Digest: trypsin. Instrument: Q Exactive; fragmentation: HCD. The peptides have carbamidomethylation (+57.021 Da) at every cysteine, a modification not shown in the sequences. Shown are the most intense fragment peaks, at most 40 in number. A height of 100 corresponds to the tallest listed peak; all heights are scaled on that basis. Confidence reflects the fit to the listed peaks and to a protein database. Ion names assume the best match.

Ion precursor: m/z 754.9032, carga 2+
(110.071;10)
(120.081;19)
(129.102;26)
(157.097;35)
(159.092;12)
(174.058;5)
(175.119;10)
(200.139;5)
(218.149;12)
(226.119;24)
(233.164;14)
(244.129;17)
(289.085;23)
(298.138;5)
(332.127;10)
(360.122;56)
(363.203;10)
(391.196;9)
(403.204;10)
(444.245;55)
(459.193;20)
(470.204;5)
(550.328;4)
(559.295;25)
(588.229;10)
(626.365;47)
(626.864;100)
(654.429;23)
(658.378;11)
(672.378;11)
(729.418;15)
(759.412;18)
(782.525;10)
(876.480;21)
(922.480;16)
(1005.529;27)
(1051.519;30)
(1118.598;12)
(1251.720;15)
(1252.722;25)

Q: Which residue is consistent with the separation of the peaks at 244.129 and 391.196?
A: With a residue mass of 147.068, phenylalanine (F) matches the gap of 147.067.

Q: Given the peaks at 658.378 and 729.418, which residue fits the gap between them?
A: For a gap of 71.040, the match is alanine (A), with residue mass 71.037.

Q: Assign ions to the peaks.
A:
- y2 +AK, 218.149
- y4 +PE, 444.245
- y6 +TL, 658.378
- y7 +A, 729.418
- y8 +F, 876.480
- y9 +E, 1005.529
- y10 +I, 1118.598
- b3 +GSV, 244.129
- b4 +F, 391.196
- y1-H2O, 129.102
- y2-H2O, 200.139
- b3-H2O, 226.119
- a4, 363.203
- internal PEA, 298.138
- F immonium, 120.081

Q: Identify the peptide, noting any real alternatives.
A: GSVFIEFATLPEAK, 99%

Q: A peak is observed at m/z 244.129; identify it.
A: What appears at m/z 244.129 is b3, namely the first 3 residues (GSV), charge 1+.

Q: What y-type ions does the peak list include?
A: y2, y4, y6, y7, y8, y9 and y10.

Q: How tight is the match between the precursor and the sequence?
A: Computed m/z 754.9034, giving -0.3 ppm error.